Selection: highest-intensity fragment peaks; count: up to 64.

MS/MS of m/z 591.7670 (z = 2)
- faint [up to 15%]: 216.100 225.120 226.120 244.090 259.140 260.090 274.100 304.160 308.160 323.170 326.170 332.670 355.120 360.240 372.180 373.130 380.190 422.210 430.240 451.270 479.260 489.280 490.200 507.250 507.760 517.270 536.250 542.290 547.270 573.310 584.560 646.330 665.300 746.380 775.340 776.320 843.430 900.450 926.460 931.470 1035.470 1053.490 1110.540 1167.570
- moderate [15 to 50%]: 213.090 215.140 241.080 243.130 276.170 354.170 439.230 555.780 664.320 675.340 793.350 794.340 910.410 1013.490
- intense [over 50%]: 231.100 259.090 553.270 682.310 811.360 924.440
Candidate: EELEENYTR
Match probability: 0.99
Chemical formula: C49H75N13O21; Backbone bonds with an ion: 7 of 8; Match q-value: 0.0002; Taxon: Rattus norvegicus; Peptide ends: one end was not made by the enzyme; Residues the ladder does not order: T8-R9
Ions assigned:
m/z 231.100: a_2+
m/z 241.080: b_2-H2O+
m/z 259.090: b_2+
m/z 259.140: y_2-NH3+
m/z 276.170: y_2+
m/z 354.170: b_3-H2O+
m/z 372.180: b_3+
m/z 422.210: y_3-NH3+
m/z 439.230: y_3+
m/z 536.250: y_4-NH3+
m/z 553.270: y_4+
m/z 665.300: y_5-NH3+
m/z 682.310: y_5+
m/z 793.350: y_6-H2O+
m/z 794.340: y_6-NH3+
m/z 811.360: y_6+
m/z 924.440: y_7+
m/z 1035.470: y_8-H2O+
m/z 1053.490: y_8+

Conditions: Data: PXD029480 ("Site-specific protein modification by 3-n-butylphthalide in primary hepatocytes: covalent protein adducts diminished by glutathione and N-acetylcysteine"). Organism(s): Rattus norvegicus. enzyme=trypsin. Data acquired on Q Exactive HF-X.